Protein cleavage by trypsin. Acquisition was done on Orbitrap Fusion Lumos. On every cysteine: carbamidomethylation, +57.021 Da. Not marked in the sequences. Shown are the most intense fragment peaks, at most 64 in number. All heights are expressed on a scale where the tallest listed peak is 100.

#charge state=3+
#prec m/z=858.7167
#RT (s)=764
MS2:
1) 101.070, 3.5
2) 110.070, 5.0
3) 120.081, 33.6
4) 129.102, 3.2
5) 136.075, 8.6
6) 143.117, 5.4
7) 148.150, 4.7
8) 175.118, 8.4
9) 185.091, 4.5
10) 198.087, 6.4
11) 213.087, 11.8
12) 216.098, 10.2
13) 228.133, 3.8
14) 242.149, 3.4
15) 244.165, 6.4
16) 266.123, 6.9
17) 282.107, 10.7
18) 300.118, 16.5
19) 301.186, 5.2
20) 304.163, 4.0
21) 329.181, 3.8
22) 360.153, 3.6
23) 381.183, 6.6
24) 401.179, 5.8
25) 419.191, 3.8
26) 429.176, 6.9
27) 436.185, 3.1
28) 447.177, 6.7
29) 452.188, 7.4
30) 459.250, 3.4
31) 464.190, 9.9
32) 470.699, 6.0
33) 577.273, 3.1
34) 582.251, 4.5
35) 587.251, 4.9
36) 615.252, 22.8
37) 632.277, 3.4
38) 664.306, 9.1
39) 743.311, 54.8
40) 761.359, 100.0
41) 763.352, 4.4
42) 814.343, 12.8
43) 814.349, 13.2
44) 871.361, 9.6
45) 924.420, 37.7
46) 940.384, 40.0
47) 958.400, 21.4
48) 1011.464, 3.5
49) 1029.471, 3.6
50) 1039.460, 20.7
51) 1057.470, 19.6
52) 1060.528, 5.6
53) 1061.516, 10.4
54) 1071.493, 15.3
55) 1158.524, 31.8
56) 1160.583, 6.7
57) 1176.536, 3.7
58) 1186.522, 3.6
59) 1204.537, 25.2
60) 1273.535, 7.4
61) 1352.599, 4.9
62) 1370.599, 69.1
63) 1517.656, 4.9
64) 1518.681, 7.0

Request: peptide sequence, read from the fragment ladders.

With a charge of 3+, the precursor at m/z 858.7167 amounts to 2573.128 Da as a neutral molecule.

Reading from the C-terminal end, the y series starts at water plus a proton (19.018):
y1 175.118: +156.100 = R
y2 304.163: +129.045 = E
y3 464.190: +160.027 = C(+57.02)
y4 577.273: +113.083 = L/I
y5 664.306: +87.033 = S
y6 761.359: +97.053 = P
y7 924.420: +163.061 = Y
y8 1071.493: +147.073 = F
y9 1158.524: +87.031 = S
y10 1273.535: +115.011 = D
y11 1370.599: +97.064 = P
y12 1517.656: +147.057 = F
What remains between the final y ion and the whole peptide (MH+)? 1056.48 = a gap, left open

b series, reading in from the N-terminus, initial value a proton (1.007):
b2 266.123: +265.116 = a gap (could be H + Q, in either order)
b 452.188: +186.065 = a gap (could be W, or A + D, or E + G, in either order)
b 615.252: +163.064 = Y
b 743.311: +128.059 = Q
b 814.349: +71.038 = A
b 871.361: +57.012 = G
b 958.400: +87.039 = S
b 1057.470: +99.070 = V
b 1204.537: +147.067 = F

What the steps support is <gap 265.116><gap 186.065>YQAGSVFPDSFYPSLCER; they leave the rest open. Mass does not tell L from I, so L stands for either.

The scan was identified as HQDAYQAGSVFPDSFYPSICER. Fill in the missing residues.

- HQ: calculated 265.117, observed 265.116
- DA: calculated 186.064, observed 186.065
Calculated mass 2573.128 Da; observed 2573.128 Da.

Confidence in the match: 99%
Peak annotations:
761.359	y6
1370.599	y11
743.311	b6
940.384	b9-H2O
924.420	y7
120.081	immonium F
1158.524	y9
1204.537	b11
615.252	b5
958.400	b9
1039.460	b10-H2O
1057.470	b10
300.118	int(PDS)
1071.493	y8
814.349	b7
213.087	int(PD)
282.107	int(PDS-H2O)
216.098	int(AGS)
464.190	y3
871.361	b8
664.306	y5
136.075	immonium Y
175.118	y1
1273.535	y10
452.188	b4
266.123	b2
381.183	y6(2+)
198.087	int(AGS-H2O)
470.699	b9-H2O(2+)
110.070	immonium H
587.251	int(PSICE)
1517.656	y12
1352.599	y11-H2O
185.091	int(PS)
304.163	y2
1176.536	a11
1186.522	b11-H2O
360.153	int(FPD)
1029.471	a10
101.070	immonium Q
577.273	y4
436.185	b8(2+)